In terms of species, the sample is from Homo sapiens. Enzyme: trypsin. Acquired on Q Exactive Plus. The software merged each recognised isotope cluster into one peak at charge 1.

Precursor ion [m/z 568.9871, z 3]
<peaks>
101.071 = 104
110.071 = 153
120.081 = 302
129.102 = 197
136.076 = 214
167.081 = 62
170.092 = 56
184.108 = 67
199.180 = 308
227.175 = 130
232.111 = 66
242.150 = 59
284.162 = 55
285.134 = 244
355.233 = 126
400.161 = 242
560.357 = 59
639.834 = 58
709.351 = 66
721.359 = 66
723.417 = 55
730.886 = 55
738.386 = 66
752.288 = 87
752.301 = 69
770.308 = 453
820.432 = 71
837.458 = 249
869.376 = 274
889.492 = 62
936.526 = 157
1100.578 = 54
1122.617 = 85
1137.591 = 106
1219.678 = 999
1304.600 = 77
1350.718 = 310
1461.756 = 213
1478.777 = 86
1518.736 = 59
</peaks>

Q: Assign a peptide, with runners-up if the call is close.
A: LLQMPSVVNYSGLRK
Conf.: 0.99

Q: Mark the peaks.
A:
101.071	imm(Q)
129.102	y1-H2O
136.076	imm(Y)
199.180	a2
227.175	b2
242.150	internal-LQ
284.162	internal-PSV
355.233	b3
723.417	y6
730.886	y13-H2O++
820.432	y7-NH3
837.458	y7
936.526	y8
1122.617	y10
1219.678	y11
1350.718	y12
1461.756	y13-NH3
1478.777	y13

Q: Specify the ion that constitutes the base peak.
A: m/z 1219.678 corresponds to y11, i.e. the last 11 residues (PSVVNYSGLRK), charge 1+.

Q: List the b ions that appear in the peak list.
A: b2 and b3.